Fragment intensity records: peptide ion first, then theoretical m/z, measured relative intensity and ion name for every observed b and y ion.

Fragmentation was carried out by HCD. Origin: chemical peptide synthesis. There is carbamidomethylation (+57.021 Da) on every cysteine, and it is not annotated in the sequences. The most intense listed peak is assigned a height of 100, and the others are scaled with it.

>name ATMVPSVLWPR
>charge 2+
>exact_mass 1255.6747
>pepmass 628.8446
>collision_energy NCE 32
# m/z	Relative	Annotation
173.0921	4	b2
175.1190	2	y1
272.1717	4	y2
304.1326	8	b3
403.2010	3	b4
427.7478	9	y7 2+
458.2510	3	y3
571.3351	4	y4
670.4035	4	y5
757.4355	5	y6
854.4883	100	y7
953.5567	7	y8
1084.5972	3	y9
//

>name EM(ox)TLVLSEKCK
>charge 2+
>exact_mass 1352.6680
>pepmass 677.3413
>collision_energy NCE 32
# m/z	Relative	Annotation
147.1128	7	y1
277.0853	27	b2
307.1435	25	y2
378.1329	16	b3
432.2364	4	y7 2+
435.2384	21	y3
488.7784	2	y8 2+
491.2170	8	b4
539.3022	8	y9 2+
564.2810	13	y4
590.2854	4	b5
612.8199	3	y10 2+
651.3130	56	y5
764.3971	100	y6
863.4655	70	y7
976.5496	23	y8
1077.5973	36	y9
//

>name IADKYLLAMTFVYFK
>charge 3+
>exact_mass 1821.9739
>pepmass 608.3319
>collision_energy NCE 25
# m/z	Relative	Annotation
147.1128	10	y1
185.1284	22	b2
294.1812	12	y2
300.1554	3	b3
352.1943	9	y5 2+
352.7025	6	b6 2+
402.7182	16	y6 2+
409.2445	17	b7 2+
428.2504	4	b4
444.7631	23	b8 2+
457.2445	24	y3
468.2384	22	y7 2+
503.7570	3	y8 2+
510.2834	8	b9 2+
556.3130	36	y4
560.2990	2	y9 2+
560.8072	16	b10 2+
591.3137	10	b5
683.8756	2	b12 2+
703.3813	66	y5
704.3978	75	b6
762.4202	4	y12 2+
804.4291	100	y6
817.4818	37	b7
819.9337	26	y13 2+
855.4522	29	y14 2+
888.5189	71	b8
935.4695	52	y7
1006.5067	37	y8
1019.5594	15	b9
1119.5907	5	y9
1120.6071	7	b10
1232.6748	1	y10
1395.7382	2	y11
//

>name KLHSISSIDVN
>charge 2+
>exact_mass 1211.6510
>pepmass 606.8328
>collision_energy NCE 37
# m/z	Relative	Annotation
133.0608	100	y1
232.1292	20	y2
242.1863	6	b2
333.7003	3	b6 2+
347.1561	1	y3
377.2163	14	b7 2+
379.2452	23	b3
433.7584	6	b8 2+
466.2773	9	b4
491.2718	39	b9 2+
540.8060	1	b10 2+
579.3613	19	b5
666.3933	10	b6
753.4254	23	b7
866.5094	8	b8
981.5364	57	b9
1080.6047	5	b10
//

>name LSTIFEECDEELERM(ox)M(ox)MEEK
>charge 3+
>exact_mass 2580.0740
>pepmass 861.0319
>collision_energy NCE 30
# m/z	Relative	Annotation
147.1128	19	y1
201.1234	19	b2
276.1554	20	y2
302.1711	20	b3
405.1980	4	y3
679.2935	4	y10 2+
945.8649	33	y14 2+
986.4104	5	y7
1010.3862	44	y15 2+
1083.9203	100	y16 2+
1140.4624	17	y17 2+
1234.5022	6	y19 2+
//